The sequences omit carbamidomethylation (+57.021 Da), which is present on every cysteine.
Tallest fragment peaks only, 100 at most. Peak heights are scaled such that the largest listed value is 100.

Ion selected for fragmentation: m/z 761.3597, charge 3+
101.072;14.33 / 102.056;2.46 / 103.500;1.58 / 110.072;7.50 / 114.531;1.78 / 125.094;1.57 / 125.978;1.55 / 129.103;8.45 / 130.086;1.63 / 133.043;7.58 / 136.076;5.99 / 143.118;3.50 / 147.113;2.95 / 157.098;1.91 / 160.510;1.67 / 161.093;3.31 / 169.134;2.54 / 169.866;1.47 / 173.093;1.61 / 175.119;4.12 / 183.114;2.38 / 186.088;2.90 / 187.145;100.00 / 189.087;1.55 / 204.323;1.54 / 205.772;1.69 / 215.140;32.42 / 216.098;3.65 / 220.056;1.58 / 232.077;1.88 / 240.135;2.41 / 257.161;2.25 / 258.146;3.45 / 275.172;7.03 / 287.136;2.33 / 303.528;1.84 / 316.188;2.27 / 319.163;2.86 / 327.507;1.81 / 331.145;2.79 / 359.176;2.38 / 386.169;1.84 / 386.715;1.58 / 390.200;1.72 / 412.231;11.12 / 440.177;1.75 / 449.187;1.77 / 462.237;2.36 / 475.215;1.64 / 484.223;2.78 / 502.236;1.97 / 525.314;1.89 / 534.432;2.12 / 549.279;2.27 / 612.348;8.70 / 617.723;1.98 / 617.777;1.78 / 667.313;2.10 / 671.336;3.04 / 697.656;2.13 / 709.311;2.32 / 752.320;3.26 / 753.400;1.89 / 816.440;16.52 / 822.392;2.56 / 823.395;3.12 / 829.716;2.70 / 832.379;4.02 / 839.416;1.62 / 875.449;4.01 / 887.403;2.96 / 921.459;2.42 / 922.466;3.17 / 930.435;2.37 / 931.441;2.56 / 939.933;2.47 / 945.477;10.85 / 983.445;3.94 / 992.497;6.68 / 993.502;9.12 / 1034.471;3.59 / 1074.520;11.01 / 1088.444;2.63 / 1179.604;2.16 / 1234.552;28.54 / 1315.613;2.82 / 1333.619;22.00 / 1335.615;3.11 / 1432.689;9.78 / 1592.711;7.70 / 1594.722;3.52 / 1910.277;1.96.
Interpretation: TLTSSQACVVCEEGFSLHQK picked at isotope +1
Posterior probability: 90%
Mods: only the fixed ones
Monoisotopic mass: 2280.0515 Da
Protein: Furin (FURIN, P09958)
Protein positions: 589-608
Order taken from the database: T1-L2, S5-Q6, G14-F15
Fragment matches: 187.15 = a2; 215.14 = b2; 1234.55 = y10; 1333.62 = y11; 816.44 = y7; 101.07 = imm. Q; 412.23 = y3; 1074.52 = y9; 945.48 = y8; 1432.69 = y12; 612.35 = y5; 129.10 = y1-H2O; 1592.71 = y13; 133.04 = imm. C(cam); 110.07 = imm. H; 275.17 = y2; 832.38 = y14++; 983.45 = y17++; 216.10 = int. SQ; 258.15 = y2-NH3; 161.09 = int. TS-CO; 671.34 = b7-H2O; 887.40 = y15-H2O++; 147.11 = y1; 1315.61 = y11-H2O; 331.15 = int. ACV; 931.44 = b9-H2O M+1; 939.93 = y16++; 102.06 = imm. E; 359.18 = int. CVV; 930.44 = b9-H2O; 287.14 = int. SQA; 316.19 = b3; 257.16 = y2-H2O; 667.31 = y11++; 525.31 = y4; 232.08 = int. AC; 617.78 = y10++; 130.09 = y1-NH3; 189.09 = int. TS

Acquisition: In terms of species, the sample is from Homo sapiens. Sample conditions: material: stimulated saliva; extract: LysC and trypsin digest; method: nano-LC C18 reversed phase, Q Exactive HF, top12 DDA HCD. The protease used was trypsin. The technique used to fragment the peptides was HCD.